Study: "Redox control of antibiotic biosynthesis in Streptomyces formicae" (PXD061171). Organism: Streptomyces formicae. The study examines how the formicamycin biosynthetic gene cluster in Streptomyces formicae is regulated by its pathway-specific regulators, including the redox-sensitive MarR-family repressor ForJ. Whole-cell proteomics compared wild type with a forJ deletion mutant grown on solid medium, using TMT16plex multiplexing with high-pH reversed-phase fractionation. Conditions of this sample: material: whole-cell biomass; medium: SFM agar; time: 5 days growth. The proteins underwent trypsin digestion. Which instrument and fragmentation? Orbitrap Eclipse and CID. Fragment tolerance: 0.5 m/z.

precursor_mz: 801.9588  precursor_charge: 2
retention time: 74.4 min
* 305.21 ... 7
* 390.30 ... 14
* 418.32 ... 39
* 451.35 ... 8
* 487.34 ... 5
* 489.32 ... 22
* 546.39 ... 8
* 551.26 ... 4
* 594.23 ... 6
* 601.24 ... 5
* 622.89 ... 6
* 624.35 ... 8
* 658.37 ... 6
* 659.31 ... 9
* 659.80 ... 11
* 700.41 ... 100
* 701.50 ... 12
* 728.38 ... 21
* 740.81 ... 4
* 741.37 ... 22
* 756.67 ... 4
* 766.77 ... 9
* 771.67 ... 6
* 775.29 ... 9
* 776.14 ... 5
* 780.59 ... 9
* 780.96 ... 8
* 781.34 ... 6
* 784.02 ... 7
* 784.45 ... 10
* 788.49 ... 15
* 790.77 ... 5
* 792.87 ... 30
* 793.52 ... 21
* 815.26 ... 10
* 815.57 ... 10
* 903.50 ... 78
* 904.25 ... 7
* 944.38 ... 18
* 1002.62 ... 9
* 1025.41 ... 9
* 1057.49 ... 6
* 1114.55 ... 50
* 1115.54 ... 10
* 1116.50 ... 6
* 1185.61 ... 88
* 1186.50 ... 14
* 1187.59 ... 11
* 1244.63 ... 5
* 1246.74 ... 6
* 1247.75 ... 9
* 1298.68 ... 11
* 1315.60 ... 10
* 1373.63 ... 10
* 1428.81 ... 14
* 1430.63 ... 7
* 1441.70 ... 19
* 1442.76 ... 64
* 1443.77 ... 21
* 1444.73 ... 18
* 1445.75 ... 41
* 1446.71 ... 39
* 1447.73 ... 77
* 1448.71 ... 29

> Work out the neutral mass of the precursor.
Mass (neutral) 1601.903 Da, computed as (m/z − 1.00728) × 2.

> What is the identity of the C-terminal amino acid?
R = arginine.

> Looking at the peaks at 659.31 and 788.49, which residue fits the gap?
A residue mass of 129.04, that of glutamate (E), matches the observed gap of 129.18.

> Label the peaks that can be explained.
390.30 (a1); 418.32 (b1); 487.34 (y5); 489.32 (b2); 546.39 (b3); 601.24 (y6); 659.31 (b4); 700.41 (y7); 701.50 (y7+i); 788.49 (b5); 792.87 (prec-H2O²⁺); 815.57 (y8); 903.50 (b6); 944.38 (y9); 1002.62 (b7); 1057.49 (y10); 1114.55 (y11); 1115.54 (y11+i); 1185.61 (y12); 1186.50 (y12+i); 1244.63 (b10); 1298.68 (b11-NH3); 1315.60 (b11); 1428.81 (b12)

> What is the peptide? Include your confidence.
[+304.2071]-LAGLEDVNAGAIR
Estimated confidence: 99%

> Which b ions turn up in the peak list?
b1, b2, b3, b4, b5, b6, b7, b10, b11 and b12.